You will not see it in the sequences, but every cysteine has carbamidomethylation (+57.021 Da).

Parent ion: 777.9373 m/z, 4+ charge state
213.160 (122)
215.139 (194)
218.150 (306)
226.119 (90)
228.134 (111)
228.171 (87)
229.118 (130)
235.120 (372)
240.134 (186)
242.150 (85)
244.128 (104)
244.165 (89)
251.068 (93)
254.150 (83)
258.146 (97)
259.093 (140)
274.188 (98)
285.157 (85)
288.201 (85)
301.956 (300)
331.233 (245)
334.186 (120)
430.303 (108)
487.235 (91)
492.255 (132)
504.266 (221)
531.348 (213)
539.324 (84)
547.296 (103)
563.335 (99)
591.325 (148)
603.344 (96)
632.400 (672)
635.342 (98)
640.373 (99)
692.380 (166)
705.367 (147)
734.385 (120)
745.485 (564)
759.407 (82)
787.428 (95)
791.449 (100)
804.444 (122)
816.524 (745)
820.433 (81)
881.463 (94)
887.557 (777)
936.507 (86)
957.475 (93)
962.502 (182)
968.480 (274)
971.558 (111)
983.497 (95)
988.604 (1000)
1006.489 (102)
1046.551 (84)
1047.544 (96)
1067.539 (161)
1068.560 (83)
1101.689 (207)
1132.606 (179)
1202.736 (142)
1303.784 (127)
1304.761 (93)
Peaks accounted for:
* 213.160 = int(VL)
* 215.139 = int(TI)
* 218.150 = y2
* 226.119 = int(TAA-H2O)
* 235.120 = int(PH)
* 240.134 = b2-H2O
* 244.128 = int(TAA)
* 258.146 = b2
* 331.233 = y3
* 334.186 = int(PHV)
* 430.303 = y4
* 492.255 = b4
* 531.348 = y5
* 547.296 = int(PHVNV)
* 591.325 = b5
* 632.400 = y6
* 635.342 = b12++
* 705.367 = b6
* 745.485 = y7
* 804.444 = b7
* 816.524 = y8
* 887.557 = y9
* 962.502 = b9
* 988.604 = y10
* 1101.689 = y11
* 1132.606 = b11
* 1202.736 = y12
* 1303.784 = y13
Candidate: [Formyl]-TKPHVNVGTIGHVDHGKTTLTAAITTVLAK
Certainty: 0.85
Could also be: nothing close
Chemical formula: C137H230N40O42; Calculated mass: 3107.7091 Da; Error: +3.5 ppm; Explained intensity: 65%; Bonds covered: 20 of 29; Measured neutral mass: 3107.720 Da

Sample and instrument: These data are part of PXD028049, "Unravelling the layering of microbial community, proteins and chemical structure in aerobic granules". Experimental condition: organism: microbial community (aerobic granular sludge); extract: cation exchange resin layer extraction, protein. Protease: trypsin. Data acquired on Q Exactive HF.